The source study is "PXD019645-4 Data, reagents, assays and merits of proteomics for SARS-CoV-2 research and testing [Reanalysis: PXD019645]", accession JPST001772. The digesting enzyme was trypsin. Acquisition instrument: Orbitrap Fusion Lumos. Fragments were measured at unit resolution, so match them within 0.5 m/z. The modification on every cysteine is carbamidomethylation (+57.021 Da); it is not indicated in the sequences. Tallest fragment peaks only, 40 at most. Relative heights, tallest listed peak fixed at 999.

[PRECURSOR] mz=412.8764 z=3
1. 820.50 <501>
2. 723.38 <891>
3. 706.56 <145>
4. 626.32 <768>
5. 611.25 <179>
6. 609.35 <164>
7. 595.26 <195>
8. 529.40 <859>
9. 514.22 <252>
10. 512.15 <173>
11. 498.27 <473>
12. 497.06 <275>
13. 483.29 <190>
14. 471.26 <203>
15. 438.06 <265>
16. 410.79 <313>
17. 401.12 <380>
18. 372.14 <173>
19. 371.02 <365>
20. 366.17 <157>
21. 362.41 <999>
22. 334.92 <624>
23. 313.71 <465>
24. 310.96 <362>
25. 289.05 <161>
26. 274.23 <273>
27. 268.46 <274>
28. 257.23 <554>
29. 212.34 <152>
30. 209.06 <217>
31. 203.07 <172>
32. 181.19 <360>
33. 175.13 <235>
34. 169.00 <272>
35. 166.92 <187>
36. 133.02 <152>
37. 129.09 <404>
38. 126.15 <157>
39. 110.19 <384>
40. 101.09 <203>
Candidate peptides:
1) AGQCPPPPERK: 99%
Chemical formula: C52H85N17O16S
Explained intensity: 50%
Backbone bonds with an ion: 6 of 10
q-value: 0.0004
Measured neutral mass: 1235.607 Da
Order not shown by the fragments: A1-G2, P8-K11
Ion assignments: 101.09 a2; 129.09 b2; 257.23 b3; 274.23 y7^3; 313.71 y5^2; 362.41 y6^2; 410.79 y7^2; 514.22 b5; 529.40 y4; 609.35 y5-NH3; 611.25 b6; 626.32 y5; 723.38 y6; 820.50 y7